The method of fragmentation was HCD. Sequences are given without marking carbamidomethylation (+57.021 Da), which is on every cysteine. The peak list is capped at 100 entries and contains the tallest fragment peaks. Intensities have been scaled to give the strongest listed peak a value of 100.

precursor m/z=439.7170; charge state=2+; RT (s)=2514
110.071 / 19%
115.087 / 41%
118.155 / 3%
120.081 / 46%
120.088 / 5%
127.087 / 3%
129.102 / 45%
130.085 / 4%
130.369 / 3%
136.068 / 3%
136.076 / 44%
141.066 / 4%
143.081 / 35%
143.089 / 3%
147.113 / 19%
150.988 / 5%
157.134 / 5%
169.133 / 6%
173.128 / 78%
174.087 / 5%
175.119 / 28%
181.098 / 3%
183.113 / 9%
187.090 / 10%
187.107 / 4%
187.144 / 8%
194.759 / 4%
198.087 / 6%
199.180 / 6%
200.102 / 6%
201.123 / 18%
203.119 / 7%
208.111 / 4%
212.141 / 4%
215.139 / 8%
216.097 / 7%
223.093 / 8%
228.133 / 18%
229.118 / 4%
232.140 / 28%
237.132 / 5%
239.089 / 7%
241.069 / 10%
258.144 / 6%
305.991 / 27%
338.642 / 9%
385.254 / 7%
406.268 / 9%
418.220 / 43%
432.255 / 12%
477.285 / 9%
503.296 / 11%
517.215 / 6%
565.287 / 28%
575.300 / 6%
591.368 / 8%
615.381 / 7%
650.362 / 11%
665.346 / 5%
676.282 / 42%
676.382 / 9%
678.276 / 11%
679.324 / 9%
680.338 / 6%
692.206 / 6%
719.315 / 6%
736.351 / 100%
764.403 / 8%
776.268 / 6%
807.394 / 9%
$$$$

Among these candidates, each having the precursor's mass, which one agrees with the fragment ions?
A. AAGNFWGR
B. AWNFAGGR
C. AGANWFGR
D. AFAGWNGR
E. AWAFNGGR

Choice A (AAGNFWGR). Count the b and y ions that match: 9 for A, 3 for B, 6 for C, 3 for D and 3 for E.

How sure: very high, 99%
Explained peaks: 736.351 = y6+, 120.081 = F immonium, 418.220 = y3+, 115.087 = a2+, 143.081 = b2+, 565.287 = y4+, 232.140 = y2+, 175.119 = y1+, 807.394 = y7+, 679.324 = y5+, 200.102 = b3+